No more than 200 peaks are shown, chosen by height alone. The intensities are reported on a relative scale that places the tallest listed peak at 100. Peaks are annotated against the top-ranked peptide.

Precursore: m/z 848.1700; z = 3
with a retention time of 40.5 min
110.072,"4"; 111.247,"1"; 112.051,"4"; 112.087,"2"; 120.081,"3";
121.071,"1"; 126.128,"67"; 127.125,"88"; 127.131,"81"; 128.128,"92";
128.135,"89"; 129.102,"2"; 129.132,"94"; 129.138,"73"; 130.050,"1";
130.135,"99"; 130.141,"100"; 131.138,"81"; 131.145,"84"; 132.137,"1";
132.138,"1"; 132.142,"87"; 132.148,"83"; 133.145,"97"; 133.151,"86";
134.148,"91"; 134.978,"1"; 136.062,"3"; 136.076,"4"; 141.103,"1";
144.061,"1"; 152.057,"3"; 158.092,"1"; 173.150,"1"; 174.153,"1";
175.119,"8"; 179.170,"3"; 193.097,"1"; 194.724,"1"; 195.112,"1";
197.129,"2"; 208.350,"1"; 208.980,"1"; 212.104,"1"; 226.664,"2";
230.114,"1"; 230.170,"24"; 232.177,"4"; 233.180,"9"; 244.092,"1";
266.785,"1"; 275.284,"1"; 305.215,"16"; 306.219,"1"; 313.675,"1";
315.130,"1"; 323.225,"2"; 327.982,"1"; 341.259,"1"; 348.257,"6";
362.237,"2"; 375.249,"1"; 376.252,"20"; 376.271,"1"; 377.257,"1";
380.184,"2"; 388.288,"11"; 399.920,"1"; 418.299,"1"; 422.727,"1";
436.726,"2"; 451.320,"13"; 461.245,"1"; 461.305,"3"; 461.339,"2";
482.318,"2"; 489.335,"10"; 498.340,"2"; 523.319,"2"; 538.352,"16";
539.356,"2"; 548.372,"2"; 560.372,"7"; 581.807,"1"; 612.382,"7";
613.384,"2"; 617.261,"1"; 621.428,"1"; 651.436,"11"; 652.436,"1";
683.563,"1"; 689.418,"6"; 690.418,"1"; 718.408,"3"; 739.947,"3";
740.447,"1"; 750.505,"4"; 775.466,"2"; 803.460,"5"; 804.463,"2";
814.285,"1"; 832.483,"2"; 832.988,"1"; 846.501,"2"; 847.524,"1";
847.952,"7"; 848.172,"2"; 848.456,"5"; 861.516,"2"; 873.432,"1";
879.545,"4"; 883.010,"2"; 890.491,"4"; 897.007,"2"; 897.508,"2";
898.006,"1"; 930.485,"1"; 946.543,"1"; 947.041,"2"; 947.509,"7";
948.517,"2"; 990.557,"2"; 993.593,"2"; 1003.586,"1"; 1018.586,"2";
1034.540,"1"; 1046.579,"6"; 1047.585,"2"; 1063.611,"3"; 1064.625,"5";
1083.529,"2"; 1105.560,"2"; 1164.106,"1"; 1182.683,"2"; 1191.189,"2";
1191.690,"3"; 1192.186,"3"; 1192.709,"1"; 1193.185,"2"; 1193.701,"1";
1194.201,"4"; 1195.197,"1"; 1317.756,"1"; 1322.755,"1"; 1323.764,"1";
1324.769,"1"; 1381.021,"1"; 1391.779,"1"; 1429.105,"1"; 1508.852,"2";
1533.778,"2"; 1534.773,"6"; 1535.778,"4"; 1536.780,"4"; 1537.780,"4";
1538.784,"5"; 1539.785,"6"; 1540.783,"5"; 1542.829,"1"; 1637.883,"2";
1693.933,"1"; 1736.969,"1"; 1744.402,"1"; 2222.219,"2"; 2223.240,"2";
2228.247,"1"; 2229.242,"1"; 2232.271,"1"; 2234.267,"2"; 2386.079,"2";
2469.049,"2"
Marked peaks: y1 +K[TMTpro] 451.320, y2 +S 538.352, y3 +I 651.436, y4 +V 750.505, y5 +E 879.545, y6 +N 993.593, y7 +A 1064.625, b1 +[TMTpro]-A 376.252, b2 +L 489.335, b3 +A 560.372, b4 +E 689.418, b5 +N 803.460, b6 +S 890.491, b7 +G 947.509, b8 +V 1046.579, b9 2+ +K[TMTpro] 739.947, b10 2+ +A 775.466, b11 2+ +N 832.483, b12 2+ +E 897.007, b13 2+ +V 946.543, y11-H2O 2+ 861.516, y14-H2O 2+ 1018.586, b7-NH3 930.485, a1 348.257, a2 461.339, precursor 3+ 848.172, internal-AEN 315.130, whole tag 305.215, reporter 126.128, reporter 127.125, reporter 127.131, reporter 128.128, reporter 128.135, reporter 129.132, reporter 129.138, reporter 130.135, reporter 130.141, reporter 131.138, reporter 131.145, reporter 132.137, reporter 132.138, reporter 132.142, reporter 132.148, reporter 133.145, reporter 133.151, reporter 134.148, whole tag 13C 306.219, b1 13C 377.257, y2 13C 539.356, y3 13C 652.436, b4 13C 690.418, b9 2+ 13C 740.447, b5 13C 804.463, b11 2+ 13C 832.988, b12 2+ 13C 897.508, b12 2+ 13C2 898.006, b13 2+ 13C 947.041, b7 13C 948.517, b8 13C 1047.585
Match: [TMTpro]-ALAENSGVK[TMTpro]ANEVISK[TMTpro] [0.99]
Mods: a TMTpro tag on the N-terminus, a TMTpro tag on K9 and a TMTpro tag on K16; Molecular formula: C93[13C]21H195N23[15N]6O34; Calculated mass: 2541.4948 Da; Precursor error: -2.6 ppm; Share of listed intensity explained: 85%; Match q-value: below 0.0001; Source protein: T-complex protein 1 subunit theta (CCT8, P50990); Protein positions: 451-466; Organism: Homo sapiens; Residues the ladder does not order: none

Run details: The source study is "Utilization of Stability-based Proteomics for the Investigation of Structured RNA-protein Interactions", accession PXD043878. Species: Homo sapiens. Sample conditions: strain: LNCaP; material: nuclear lysate. Enzyme: trypsin. Instrument = Orbitrap Exploris 480; fragmentation = HCD.